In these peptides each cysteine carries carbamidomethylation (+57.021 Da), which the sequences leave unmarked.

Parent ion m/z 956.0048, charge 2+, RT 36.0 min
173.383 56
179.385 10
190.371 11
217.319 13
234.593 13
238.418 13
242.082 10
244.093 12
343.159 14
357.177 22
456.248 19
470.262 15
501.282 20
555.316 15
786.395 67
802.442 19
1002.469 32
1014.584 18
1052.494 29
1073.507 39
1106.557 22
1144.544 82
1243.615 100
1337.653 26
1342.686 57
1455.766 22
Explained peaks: 501.28 [y(4)]; 786.40 [y(7) +GPM]; 1002.47 [y(9) +TD]; 1073.51 [y(10) +A]; 1144.54 [y(11) +A]; 1243.62 [y(12) +V]; 1342.69 [y(13) +V]; 1455.77 [y(14) +L]; 343.16 [b(4)]; 456.25 [b(5) +I]; 244.09 [internal DGA]; 357.18 [internal DGAI]
Top candidate: VDGAILVVAATDGPMPQTR
Estimated confidence: 99%
Backbone bonds with an ion: 9 of 18
Species: Ferrimicrobium acidiphilum

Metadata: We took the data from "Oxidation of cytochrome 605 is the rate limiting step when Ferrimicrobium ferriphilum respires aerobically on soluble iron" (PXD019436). Source species: Ferrimicrobium acidiphilum DSM 19497. Sample details: strain: DSM 19497; material: cells. Enzyme: trypsin. The measurements used Orbitrap Fusion as the mass spectrometer and HCD for fragmentation.